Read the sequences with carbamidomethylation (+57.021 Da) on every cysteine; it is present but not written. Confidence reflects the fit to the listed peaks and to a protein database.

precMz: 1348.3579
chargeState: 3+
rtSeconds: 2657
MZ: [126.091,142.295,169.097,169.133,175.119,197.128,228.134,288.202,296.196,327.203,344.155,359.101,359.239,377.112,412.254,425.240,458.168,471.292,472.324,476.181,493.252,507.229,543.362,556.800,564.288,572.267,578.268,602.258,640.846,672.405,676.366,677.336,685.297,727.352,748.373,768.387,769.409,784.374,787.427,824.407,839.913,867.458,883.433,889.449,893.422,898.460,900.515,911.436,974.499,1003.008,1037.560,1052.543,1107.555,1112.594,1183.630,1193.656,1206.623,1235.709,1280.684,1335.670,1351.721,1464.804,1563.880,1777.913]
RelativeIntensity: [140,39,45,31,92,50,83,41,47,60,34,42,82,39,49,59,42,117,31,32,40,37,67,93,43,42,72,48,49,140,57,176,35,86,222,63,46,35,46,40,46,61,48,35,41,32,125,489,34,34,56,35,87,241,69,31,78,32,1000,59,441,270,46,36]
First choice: SPHGQAVAYPVVESQQVK[Acetyl]GVCDTVIAPAPDLDEALALR
Confidence in the match: 0.99
Molecular formula: C177H284N48O58S
Theoretical neutral mass: 4042.0470 Da
Precursor mass error: +1.2 ppm
Explained intensity: 83%
Cleavages seen: 27 of 37
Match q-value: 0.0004
From protein: N5-carboxyaminoimidazole ribonucleotide synthase (purK, Q8CJX8)
Location: 225-262
Species: Streptomyces coelicolor
Precursor neutral mass: 4042.052 Da
Stretches of unproven order: S1-Q5, P10-V11, S14-Q16, C21-T23, P29-D30
Fragment ions:
imm. K(ac)-NH3 126.091
int AP 169.097
int PV-CO 169.133
y1 175.119
int PV 197.128
int QV 228.134
y2 288.202
int PVV 296.196
int VK[Acetyl]G 327.203
int SQQ 344.155
int CDT-H2O 359.101
y3 359.239
int CDT 377.112
int PVVE 425.240
y4 472.324
int VCDT 476.181
b5 507.229
y5 543.362
y10^2+ 556.800
b6 578.268
y12^2+ 640.846
y6 672.405
y13^2+ 676.366
b7 677.336
b8 748.373
y7 787.427
b16^2+ 839.913
b17^2+ 889.449
b9-H2O 893.422
y8 900.515
b9 911.436
b18^2+ 974.499
b19^2+ 1003.008
b20^2+ 1052.543
b11 1107.555
y10 1112.594
y11 1183.630
b12 1206.623
y12 1280.684
b13 1335.670
y13 1351.721
y14 1464.804
y15 1563.880

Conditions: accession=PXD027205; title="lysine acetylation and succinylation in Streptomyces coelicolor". Sample: Streptomyces coelicolor. The sample: strain: M145; material: mycelium cells; medium: TSB with 50 mM glucose; time: log phase, 2 days. enzyme=trypsin. The peptide ions were fragmented by HCD; the mass spectrometer was Q Exactive HF-X.